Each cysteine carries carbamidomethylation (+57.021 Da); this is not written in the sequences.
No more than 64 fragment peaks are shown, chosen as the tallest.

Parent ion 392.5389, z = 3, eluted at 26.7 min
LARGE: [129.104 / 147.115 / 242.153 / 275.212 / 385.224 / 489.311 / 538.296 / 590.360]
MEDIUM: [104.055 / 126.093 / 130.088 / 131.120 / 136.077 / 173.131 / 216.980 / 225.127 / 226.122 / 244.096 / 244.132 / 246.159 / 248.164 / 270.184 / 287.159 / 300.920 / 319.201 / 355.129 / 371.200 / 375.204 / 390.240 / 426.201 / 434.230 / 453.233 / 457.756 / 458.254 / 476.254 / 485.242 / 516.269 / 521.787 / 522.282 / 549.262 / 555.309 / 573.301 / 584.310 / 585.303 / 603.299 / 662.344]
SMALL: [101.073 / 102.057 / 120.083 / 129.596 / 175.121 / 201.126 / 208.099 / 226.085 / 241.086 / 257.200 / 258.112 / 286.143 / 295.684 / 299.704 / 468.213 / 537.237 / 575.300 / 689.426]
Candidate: RVEMSPTEAR [99%]
Explained intensity: 16%; Bonds covered: 7 of 9; Precursor neutral mass: 1174.595 Da
Matched peaks:
y1 175.121
y2 246.159
y3 375.204
y4 476.254
y5 573.301
y5^2 287.159
b3 385.224
b4 516.269
b5 603.299
b2-17^2 120.083
E immonium 102.057
M immonium 104.055
Another precursor seems to contribute: LQENVTVDKK, charge 3, m/z 391.89; its peaks: y1 147.115, b2 242.153, y2 275.212, b3 371.200, y3 390.240, b4 485.242, y4 489.311, b5 584.310, y5 590.360, y6 689.426

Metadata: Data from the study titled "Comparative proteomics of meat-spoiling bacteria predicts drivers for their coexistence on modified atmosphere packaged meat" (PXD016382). Conditions of this sample: material: bacterial cells; medium: meat simulation medium; time: exponential growth phase. Digestion protease: trypsin. Fragment spectra were generated by HCD and measured on Q Exactive HF-X.